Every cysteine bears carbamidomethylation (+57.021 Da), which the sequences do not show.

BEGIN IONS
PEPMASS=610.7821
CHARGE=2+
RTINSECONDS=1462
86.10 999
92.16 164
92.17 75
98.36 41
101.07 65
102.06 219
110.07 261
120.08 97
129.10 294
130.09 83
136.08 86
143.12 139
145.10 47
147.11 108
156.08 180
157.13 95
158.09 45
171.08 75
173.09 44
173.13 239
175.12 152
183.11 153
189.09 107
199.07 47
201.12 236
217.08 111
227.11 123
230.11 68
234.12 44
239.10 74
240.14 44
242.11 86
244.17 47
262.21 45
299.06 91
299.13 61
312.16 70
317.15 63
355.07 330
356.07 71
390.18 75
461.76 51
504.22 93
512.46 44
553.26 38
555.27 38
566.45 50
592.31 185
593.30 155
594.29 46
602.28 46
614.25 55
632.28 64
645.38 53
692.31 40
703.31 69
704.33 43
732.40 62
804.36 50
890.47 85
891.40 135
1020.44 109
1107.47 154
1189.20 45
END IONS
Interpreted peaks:
y1 +H 156.08
y2 +A 227.11
y3 +Y 390.18
y4 +N 504.22
y5 +Q 632.28
y6 +A 703.31
y7 +T 804.36
y8 +S 891.40
y9 +E 1020.44
y10 +S 1107.47
b2 +IS 201.12
b2-H2O 183.11
b3-H2O 312.16
a2 173.13
internal TA-CO 145.10
internal ST-H2O 171.08
internal TA 173.09
internal ST 189.09
internal SE-H2O 199.07
internal SE 217.08
Imm-L/I 86.10
Imm-Q 101.07
Imm-E 102.06
Imm-H 110.07
Imm-Y 136.08
Peptide call: ISESTAQNYAH
ID confidence: 0.99
Calculated mass: 1219.5469 Da; Bonds covered: 10 of 10; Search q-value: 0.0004; Protein: ATP-dependent 6-phosphofructokinase, liver type (Pfkl, P12382); Residues: 145-155; Protein's organism: Mus musculus

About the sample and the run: Derived from Mus musculus. Proteolysis was carried out with trypsin. Instrument = Q Exactive; fragmentation = HCD.